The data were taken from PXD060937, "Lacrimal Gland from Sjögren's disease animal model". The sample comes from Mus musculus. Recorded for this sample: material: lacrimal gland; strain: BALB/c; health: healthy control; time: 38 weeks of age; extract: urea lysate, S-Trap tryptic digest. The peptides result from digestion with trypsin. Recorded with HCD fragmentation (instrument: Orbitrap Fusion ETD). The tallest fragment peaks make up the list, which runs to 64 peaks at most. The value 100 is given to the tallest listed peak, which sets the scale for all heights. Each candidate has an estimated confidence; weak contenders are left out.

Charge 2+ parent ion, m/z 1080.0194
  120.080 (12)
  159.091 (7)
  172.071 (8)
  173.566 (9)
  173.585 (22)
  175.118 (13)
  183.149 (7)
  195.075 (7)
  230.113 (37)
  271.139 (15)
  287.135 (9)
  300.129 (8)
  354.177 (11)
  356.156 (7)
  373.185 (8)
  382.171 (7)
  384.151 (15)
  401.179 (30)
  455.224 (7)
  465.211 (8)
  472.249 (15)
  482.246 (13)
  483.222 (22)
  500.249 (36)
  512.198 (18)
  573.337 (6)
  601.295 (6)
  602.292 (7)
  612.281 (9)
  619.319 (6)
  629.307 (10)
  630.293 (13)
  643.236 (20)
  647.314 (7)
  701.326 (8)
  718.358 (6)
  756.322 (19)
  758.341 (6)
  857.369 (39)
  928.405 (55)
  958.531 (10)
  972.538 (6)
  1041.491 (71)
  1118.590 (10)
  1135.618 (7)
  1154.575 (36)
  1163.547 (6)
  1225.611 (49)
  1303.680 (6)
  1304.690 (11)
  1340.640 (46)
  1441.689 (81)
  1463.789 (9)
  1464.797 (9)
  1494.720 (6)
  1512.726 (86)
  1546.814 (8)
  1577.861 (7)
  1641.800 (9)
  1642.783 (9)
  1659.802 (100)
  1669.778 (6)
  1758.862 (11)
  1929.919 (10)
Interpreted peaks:
* 175.12 = y1
* 512.20 = y4
* 643.24 = y5
* 756.32 = y6
* 857.37 = y7
* 928.41 = y8
* 1041.49 = y9
* 1154.58 = y10
* 1225.61 = y11
* 1340.64 = y12
* 1441.69 = y13
* 1512.73 = y14
* 1659.80 = y15
* 1758.86 = y16
* 1929.92 = y18
* 230.11 = b2
* 287.14 = b3
* 401.18 = b4
* 500.25 = b5
* 647.31 = b6
* 718.36 = b7
* 1494.72 = y14-H2O
* 384.15 = b4-NH3
* 483.22 = b5-NH3
* 629.31 = b6-H2O
* 630.29 = b6-NH3
* 701.33 = b7-NH3
* 373.19 = a4
* 472.25 = a5
* 619.32 = a6
* 172.07 = internal-GN
* 271.14 = internal-GNV
* 300.13 = internal-QGN
* 120.08 = immonium F
Hits:
* TQGNVFATDAILATLMSC(mmts)TR	confident
PTMs: methylthio (MMTS) blocking on C18
Formula: C90H151N25O30S3
Mass error: +1.0 ppm
Share of listed intensity explained: 79%
Bonds covered: 16 of 19
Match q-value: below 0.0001
Protein's organism: Mus musculus
Precursor neutral mass: 2158.024 Da
Residues whose order the peaks leave open: T1-Q2, S17-T19